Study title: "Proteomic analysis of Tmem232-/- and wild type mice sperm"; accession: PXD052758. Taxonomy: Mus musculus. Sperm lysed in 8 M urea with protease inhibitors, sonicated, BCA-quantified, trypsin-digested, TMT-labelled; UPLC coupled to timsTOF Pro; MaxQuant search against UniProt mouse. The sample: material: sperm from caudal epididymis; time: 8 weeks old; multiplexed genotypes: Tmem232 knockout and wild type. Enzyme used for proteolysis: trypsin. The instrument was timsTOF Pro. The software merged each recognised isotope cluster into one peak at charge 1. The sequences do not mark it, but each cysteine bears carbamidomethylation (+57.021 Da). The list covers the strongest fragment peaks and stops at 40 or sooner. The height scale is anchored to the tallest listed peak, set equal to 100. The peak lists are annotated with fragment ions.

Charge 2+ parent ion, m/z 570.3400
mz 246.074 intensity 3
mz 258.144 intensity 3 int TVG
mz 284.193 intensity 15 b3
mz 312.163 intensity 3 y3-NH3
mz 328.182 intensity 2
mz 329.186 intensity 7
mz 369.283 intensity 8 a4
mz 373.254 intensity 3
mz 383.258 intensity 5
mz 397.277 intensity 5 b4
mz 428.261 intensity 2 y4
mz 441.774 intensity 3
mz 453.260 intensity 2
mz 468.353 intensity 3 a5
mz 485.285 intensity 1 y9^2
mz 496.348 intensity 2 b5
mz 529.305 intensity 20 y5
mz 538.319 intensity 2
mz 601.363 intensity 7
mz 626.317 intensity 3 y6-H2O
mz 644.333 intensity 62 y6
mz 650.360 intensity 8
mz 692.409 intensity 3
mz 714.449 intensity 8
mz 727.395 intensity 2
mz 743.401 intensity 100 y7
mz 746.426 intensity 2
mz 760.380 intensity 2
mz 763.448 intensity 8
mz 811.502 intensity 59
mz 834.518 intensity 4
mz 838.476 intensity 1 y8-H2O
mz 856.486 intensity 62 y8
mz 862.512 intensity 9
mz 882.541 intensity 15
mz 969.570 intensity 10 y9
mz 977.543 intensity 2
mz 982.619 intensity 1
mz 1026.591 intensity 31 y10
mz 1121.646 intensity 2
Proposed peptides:
* LGLLVDTVGPR, firm
Modifications: none | Chemical formula: C51H90N14O15 | Monoisotopic mass: 1138.6710 Da | Source protein: Carboxypeptidase Q (Cpq, Q9WVJ3) | Taxon: Mus musculus | Residues whose order the peaks leave open: V8-R11